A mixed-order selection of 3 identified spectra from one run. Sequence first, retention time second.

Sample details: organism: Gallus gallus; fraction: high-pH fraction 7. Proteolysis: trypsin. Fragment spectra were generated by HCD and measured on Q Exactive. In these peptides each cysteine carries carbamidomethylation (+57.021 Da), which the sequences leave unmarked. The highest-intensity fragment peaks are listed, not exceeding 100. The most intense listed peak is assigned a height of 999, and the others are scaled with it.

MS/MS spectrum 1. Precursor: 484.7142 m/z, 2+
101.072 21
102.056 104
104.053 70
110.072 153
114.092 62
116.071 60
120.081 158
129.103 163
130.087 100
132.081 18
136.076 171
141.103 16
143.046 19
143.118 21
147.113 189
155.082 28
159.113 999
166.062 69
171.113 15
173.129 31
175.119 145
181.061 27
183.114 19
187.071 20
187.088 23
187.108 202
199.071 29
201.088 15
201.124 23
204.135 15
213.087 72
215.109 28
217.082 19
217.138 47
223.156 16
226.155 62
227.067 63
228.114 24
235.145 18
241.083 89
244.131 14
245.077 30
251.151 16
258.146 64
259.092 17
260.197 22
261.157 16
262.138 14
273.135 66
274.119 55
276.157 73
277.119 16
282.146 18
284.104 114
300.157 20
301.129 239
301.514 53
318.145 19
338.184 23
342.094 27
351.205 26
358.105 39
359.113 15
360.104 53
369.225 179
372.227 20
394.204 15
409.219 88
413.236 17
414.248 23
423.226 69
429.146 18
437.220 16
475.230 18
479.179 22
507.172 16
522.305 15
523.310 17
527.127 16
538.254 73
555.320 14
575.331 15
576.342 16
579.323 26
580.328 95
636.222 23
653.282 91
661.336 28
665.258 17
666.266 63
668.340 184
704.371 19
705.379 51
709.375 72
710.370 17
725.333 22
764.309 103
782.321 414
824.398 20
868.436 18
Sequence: SVEDDFEK
Conf.: very high, 99%
Peak annotations:
immonium E	102.056
immonium F	120.081
y1-H2O	129.103
y1-NH3	130.087
y1	147.113
a2	159.113
b2	187.108
y2-H2O	258.146
y2	276.157
internal-EDD-H2O	342.094
internal-EDD	360.104
y3	423.226
internal-EDDF	507.172
y4	538.254
y5	653.282
y6-H2O	764.309
y6	782.321
RT (min): 52.7

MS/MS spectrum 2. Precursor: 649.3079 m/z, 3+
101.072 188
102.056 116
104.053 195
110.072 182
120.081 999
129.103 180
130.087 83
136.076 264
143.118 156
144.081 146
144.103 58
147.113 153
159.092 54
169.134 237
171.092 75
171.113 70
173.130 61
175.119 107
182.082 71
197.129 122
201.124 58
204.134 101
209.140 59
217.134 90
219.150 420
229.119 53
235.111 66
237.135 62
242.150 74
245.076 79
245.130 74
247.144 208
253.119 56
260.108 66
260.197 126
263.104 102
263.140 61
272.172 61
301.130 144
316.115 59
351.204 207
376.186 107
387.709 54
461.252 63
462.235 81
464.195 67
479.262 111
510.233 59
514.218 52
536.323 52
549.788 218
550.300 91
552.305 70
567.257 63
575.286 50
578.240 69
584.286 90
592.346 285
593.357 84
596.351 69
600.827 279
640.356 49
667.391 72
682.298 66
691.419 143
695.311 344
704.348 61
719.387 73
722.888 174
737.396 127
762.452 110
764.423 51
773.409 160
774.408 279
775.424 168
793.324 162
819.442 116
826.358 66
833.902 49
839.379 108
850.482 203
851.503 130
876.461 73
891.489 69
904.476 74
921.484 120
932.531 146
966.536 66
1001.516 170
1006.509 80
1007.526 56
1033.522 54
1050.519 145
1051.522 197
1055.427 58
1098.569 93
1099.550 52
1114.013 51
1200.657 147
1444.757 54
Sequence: YHYNSQFDEAVLQFGK
Conf.: very high, 99%
Peak annotations:
immonium Q	101.072
immonium E	102.056
immonium H	110.072
immonium F	120.081
y1-H2O	129.103
y1-NH3	130.087
immonium Y	136.076
y1	147.113
y2	204.134
b2	301.130
internal-DEA	316.115
y3	351.204
y4-H2O	461.252
y4-NH3	462.235
b3	464.195
y4	479.262
b4	578.240
y5	592.346
y6	691.419
y7	762.452
b6	793.324
y8	891.489
y9	1006.509
b8	1055.427
RT (min): 132.7

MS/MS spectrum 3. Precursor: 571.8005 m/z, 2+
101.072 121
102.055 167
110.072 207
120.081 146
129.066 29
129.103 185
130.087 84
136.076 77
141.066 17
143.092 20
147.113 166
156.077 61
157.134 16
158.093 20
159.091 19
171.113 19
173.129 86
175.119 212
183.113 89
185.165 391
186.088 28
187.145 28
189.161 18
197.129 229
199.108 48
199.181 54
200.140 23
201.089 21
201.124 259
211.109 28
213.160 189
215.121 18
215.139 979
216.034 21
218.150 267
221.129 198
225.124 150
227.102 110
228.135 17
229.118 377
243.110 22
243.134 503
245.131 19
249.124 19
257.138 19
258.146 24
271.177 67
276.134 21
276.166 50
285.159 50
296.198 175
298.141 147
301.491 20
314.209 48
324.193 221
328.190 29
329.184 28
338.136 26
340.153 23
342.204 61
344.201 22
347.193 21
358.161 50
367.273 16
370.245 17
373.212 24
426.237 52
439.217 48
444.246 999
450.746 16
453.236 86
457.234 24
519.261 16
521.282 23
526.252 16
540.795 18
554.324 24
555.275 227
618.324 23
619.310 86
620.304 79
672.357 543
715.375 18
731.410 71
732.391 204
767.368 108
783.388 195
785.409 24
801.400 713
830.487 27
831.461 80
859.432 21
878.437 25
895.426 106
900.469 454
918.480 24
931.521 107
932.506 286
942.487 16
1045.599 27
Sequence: ELVEVEPEAK
Conf.: very high, 99%
Peak annotations:
a1	102.055
y1-H2O	129.103
y1-NH3	130.087
y1	147.113
internal-LV-CO	185.165
internal-EP-CO	199.108
y2-H2O	200.140
internal-EA	201.089
y2-NH3	201.124
internal-VE-H2O	211.109
internal-LV	213.160
a2	215.139
y2	218.150
b2-H2O	225.124
internal-EP	227.102
internal-VE	229.118
b2	243.134
internal-PEA	298.141
a3	314.209
b3-H2O	324.193
y3-H2O	329.184
internal-EVE-H2O	340.153
b3	342.204
y3	347.193
internal-EVE	358.161
y4-H2O	426.237
y4	444.246
b4-H2O	453.236
y5-H2O	555.275
y6	672.357
y7-H2O	783.388
y7	801.400
y8	900.469
RT (min): 73.0